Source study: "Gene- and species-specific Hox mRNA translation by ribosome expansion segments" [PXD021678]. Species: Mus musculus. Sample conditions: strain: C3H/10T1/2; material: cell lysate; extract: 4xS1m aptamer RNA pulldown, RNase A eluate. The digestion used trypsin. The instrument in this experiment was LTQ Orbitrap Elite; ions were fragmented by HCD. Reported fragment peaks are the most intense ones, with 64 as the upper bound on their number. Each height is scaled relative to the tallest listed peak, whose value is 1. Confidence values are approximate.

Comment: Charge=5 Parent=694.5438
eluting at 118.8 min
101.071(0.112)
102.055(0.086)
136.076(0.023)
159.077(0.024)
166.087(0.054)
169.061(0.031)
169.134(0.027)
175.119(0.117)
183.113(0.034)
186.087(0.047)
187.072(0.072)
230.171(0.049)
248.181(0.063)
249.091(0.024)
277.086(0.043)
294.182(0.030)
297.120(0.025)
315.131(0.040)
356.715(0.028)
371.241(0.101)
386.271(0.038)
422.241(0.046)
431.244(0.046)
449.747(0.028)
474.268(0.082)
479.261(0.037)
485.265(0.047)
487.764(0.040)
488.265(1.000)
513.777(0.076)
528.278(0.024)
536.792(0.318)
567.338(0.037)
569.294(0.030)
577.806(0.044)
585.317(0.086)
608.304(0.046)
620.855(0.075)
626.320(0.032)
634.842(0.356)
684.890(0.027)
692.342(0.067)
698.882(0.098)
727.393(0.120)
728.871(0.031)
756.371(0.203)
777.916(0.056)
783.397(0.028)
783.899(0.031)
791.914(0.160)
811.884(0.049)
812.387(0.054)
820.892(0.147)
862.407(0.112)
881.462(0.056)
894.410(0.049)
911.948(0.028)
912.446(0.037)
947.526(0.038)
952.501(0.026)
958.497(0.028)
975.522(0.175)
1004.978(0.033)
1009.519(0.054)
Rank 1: [TMT6plex]-RPQYSNPPVQGEVM[Oxidation]EGADNQGAGEQGRPVR [99%]
Mods: a TMT 6/10/11-plex tag on the N-terminus and oxidation on M14; Elemental formula: C141[13C]4H231N46[15N]O50S; Calculated mass: 3467.6803 Da; Intensity explained: 82%; Bond coverage: 19 of 29; Source protein: Y-box-binding protein 1 (Ybx1, P62960); Protein positions: 203-232; Measured neutral mass: 3467.683 Da; Order taken from the database: P2-S5, V9-Q10, G16-A17, D18-N19, G23-E24, Q25-R27, P28-V29
Assignments:
m/z 488.265: b6^2
m/z 536.792: b7^2
m/z 756.371: y15^2
m/z 975.522: b6
m/z 791.914: b12^2
m/z 820.892: y16^2
m/z 727.393: b11^2
m/z 175.119: y1
m/z 101.071: imm. Q
m/z 862.407: y17-CH4SO^2
m/z 371.241: y3
m/z 698.882: b10^2
m/z 102.055: imm. E
m/z 585.317: b8^2
m/z 513.777: y10^2
m/z 187.072: internal GE
m/z 692.342: y13^2
m/z 881.462: y8-NH3
m/z 1009.519: y10-NH3
m/z 812.387: y16-H2O^2 isotope
m/z 811.884: y16-H2O^2
m/z 894.410: y17^2
m/z 230.171: cleaved tag
m/z 186.087: internal QG
m/z 485.265: y9^2
m/z 422.241: b5-H2O^2
m/z 608.304: internal PPVQGE
m/z 431.244: b5^2
m/z 577.806: y11^2
m/z 277.086: internal M[Oxidation]E
m/z 315.131: internal QGE
m/z 947.526: a6
m/z 386.271: b1
m/z 567.338: y5-NH3
m/z 479.261: b6-H2O^2
m/z 626.320: y12-NH3^2
m/z 169.061: internal GE-H2O
m/z 783.899: b12-NH3^2 isotope
m/z 294.182: internal PPV
m/z 569.294: y11-NH3^2
m/z 958.497: b6-NH3
m/z 783.397: b12-NH3^2
m/z 356.715: y6^2
m/z 449.747: y8^2
m/z 952.501: y9-NH3
m/z 297.120: internal QGE-H2O
m/z 249.091: internal M[Oxidation]E-CO
m/z 159.077: internal GE-CO
m/z 528.278: b7-NH3^2
m/z 136.076: imm. Y